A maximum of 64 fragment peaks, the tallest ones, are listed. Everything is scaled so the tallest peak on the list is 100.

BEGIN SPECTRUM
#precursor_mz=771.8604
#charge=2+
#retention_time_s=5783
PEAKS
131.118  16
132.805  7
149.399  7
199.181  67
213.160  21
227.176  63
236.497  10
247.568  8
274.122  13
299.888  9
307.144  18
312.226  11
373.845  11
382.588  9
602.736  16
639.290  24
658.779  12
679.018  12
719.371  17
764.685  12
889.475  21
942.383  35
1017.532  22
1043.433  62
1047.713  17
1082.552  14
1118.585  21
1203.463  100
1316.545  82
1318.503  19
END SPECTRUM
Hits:
1) IILC(+57.02)TGDMGFGAC(+57.02)K | 90%
Molecular formula: C65H107N17O20S3 | Monoisotopic mass: 1541.7040 Da | Precursor mass error: +1.4 ppm | Share of listed intensity explained: 63% | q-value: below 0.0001 | Measured neutral mass: 1541.706 Da | Order taken from the database: G6-M8, G9-A12, C13-K14
What each peak is: 199.181 -> a2 | 227.176 -> b2 | 274.122 -> internal LC(+57.02) | 307.144 -> y2 | 639.290 -> y6 | 658.779 -> y12++ | 942.383 -> y9 | 1043.433 -> y10 | 1203.463 -> y11 | 1316.545 -> y12
Likely also present: VLVLTGAGISAESGIR (2+, m/z 771.95): 213.160 -> b2 | 719.371 -> y7 | 889.475 -> y9 | 1017.532 -> y11 | 1118.585 -> y12

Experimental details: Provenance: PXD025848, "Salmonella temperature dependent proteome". Sample organism: Salmonella enterica subsp. enterica serovar Typhimurium str. 14028S. The study examines how Salmonella Typhimurium adapts its proteome to growth outside the host, combining nutrient-rich (LB) or minimal (PCN) medium with growth temperatures from 8 °C to 37 °C. Whole-cell lysates of wild-type cultures at late-log phase were analysed by label-free quantification, with three biological replicates per condition. Each lower temperature was compared with 37 °C in the same medium. Peptides were generated by digestion with trypsin. Spectra from Q Exactive.